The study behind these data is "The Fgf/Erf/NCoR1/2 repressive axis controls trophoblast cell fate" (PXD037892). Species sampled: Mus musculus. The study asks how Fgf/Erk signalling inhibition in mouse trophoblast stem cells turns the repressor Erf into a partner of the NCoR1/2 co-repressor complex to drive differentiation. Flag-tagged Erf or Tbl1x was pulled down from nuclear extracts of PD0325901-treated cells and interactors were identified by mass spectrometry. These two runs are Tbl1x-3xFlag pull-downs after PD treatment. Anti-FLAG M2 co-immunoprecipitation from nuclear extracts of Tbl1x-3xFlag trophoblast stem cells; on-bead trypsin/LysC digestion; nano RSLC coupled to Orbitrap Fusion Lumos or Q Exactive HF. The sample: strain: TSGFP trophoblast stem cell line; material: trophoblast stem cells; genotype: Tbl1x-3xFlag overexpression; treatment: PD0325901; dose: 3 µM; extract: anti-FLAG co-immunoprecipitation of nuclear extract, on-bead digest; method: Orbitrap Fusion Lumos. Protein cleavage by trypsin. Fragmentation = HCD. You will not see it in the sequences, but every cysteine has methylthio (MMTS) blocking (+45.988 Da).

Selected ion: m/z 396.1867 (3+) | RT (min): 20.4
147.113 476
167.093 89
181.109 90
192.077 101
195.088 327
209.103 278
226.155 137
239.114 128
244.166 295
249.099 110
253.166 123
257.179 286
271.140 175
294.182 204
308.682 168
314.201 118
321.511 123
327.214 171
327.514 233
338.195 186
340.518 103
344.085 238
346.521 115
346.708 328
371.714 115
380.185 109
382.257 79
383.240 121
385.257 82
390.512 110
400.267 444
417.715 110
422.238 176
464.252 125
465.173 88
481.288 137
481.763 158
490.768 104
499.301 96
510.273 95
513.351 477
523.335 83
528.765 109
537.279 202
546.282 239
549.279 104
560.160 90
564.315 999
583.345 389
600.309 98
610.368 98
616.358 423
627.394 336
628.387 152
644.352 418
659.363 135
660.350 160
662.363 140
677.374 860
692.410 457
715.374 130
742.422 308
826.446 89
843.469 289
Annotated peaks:
147.113  y1
226.155  y2-H2O
244.166  y2
257.179  y4++
314.201  y5++
327.514  y8+++
344.085  b3
346.521  y9+++
371.714  y6++
382.257  y3-H2O
383.240  y3-NH3
390.512  precursor-NH3+++
400.267  y3
422.238  y7++
481.288  internal NLRP
481.763  y8-H2O++
490.768  y8++
510.273  y9-H2O++
513.351  y4
560.160  b5
610.368  y5-NH3
627.394  y5
742.422  y6
826.446  y7-NH3
843.469  y7
First choice: CGHTN[Deamidated]NLRPK [almost certain, 98%]
Monoisotopic mass: 1185.5383 Da
Precursor mass error: -0.0 ppm
Share of listed intensity explained: 38%
Bonds covered: 9 of 9
Precursor neutral mass: 1185.538 Da